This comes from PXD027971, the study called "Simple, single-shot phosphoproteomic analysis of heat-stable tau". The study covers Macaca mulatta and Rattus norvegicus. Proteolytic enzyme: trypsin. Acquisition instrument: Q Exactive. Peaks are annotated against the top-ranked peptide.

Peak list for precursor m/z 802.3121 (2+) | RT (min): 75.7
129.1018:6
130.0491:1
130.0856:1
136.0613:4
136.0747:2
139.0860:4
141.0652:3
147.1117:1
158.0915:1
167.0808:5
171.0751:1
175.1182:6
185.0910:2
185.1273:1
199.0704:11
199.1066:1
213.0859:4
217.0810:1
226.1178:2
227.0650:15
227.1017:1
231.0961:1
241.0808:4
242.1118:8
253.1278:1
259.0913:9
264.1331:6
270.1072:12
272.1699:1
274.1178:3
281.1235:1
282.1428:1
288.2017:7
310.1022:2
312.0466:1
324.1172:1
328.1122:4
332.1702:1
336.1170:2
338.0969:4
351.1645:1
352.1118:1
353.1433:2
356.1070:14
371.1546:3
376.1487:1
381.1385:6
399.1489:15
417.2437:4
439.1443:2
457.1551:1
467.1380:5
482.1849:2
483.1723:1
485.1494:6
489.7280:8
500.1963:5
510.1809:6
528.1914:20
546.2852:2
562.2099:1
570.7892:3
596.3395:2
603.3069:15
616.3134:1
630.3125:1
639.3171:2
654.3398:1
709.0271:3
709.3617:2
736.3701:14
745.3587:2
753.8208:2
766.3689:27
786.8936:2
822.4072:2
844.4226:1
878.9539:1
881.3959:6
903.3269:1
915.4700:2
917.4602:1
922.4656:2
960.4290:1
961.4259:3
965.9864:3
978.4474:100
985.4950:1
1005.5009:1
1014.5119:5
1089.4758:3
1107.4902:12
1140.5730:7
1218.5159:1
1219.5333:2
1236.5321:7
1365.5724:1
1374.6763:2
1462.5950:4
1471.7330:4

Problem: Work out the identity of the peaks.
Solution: 136.0747 (Y immonium), 141.0652 (b2-H3PO4), 158.0915 (y1-NH3), 175.1182 (y1), 185.0910 (int(PD-CO)), 199.1066 (int(EP-CO)), 213.0859 (int(PD)), 227.1017 (int(EP)), 231.0961 (int(EE-CO)), 241.0808 (int(EE-H2O)), 259.0913 (int(EE)), 270.1072 (b3-H3PO4), 288.2017 (y2), 336.1170 (int(DYG)), 376.1487 (int(PDY)), 399.1489 (b4-H3PO4), 417.2437 (y3), 489.7280 (y8++), 528.1914 (b5-H3PO4), 546.2852 (y4), 562.2099 (int(PDYGE)), 603.3069 (y5), 766.3689 (y6), 881.3959 (y7), 903.3269 (b8-H3PO4), 960.4290 (y8-H2O), 961.4259 (y8-NH3), 978.4474 (y8), 1089.4758 (y9-H2O), 1107.4902 (y9), 1218.5159 (y10-H2O), 1236.5321 (y10), 1365.5724 (y11)

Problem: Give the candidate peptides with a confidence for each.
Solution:
* AS[+79.9663]EEEPDYGEELR (confident, 99%)